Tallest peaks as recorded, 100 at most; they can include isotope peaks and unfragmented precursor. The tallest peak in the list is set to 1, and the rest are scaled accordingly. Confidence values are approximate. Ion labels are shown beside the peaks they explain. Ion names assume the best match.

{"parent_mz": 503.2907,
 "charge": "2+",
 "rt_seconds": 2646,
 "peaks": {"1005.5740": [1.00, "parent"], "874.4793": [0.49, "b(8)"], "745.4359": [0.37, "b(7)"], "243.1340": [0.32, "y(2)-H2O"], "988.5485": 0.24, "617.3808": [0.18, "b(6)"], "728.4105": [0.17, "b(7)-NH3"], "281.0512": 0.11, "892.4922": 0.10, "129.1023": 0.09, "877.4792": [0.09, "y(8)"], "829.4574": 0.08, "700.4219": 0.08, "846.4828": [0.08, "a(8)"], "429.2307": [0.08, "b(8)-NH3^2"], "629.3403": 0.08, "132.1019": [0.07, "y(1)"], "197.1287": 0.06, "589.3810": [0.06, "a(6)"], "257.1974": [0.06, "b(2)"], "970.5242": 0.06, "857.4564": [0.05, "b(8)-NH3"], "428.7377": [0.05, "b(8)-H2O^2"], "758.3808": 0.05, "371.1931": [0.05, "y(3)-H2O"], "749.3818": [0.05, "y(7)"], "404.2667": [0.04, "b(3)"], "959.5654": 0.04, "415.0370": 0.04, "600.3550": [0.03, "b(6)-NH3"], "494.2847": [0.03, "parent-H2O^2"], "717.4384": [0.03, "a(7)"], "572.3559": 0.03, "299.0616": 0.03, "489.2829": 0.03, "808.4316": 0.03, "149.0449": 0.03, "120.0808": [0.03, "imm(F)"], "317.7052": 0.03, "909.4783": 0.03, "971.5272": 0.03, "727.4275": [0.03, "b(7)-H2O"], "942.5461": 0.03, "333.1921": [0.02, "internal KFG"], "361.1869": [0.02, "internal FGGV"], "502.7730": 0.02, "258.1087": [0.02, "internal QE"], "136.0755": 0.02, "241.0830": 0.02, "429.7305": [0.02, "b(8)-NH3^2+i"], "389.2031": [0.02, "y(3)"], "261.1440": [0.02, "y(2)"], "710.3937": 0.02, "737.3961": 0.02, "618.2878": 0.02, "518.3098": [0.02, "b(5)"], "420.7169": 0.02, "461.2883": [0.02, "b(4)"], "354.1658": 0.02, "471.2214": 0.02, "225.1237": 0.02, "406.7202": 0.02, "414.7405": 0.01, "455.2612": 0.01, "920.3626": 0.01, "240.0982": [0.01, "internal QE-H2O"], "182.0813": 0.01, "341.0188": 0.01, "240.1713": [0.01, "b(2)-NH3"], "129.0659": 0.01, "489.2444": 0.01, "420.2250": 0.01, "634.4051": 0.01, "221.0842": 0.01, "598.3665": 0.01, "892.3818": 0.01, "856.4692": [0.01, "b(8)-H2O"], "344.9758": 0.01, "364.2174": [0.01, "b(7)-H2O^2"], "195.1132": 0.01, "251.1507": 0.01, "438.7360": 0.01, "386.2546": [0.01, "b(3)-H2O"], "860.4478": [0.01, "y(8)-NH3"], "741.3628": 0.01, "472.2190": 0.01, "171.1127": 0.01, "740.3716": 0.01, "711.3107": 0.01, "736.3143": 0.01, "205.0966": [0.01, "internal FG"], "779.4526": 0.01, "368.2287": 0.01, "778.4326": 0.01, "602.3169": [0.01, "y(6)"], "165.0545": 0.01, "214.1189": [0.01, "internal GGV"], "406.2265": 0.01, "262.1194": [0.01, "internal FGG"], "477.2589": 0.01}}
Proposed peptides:
  KKFGGVQEL (prob. 99%)
Formula: C46H76N12O13 | Calculated monoisotopic mass: 1004.5655 Da | Error: +1.4 ppm | Cleavages seen: 8 of 8 | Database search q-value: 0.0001 | Taxon: Homo sapiens | Measured neutral mass: 1004.567 Da | Order taken from the database: none

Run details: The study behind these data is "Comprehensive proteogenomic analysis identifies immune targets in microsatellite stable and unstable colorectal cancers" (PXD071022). Species sampled: Homo sapiens. Recorded for this sample: material: primary tumor tissue (colon); clinical group: colorectal adenocarcinoma; extract: HLA class I peptides (W6/32 immunoprecipitation). Was there a digestion step? No, the peptides were measured without protease treatment. Data acquired on Orbitrap Ascend.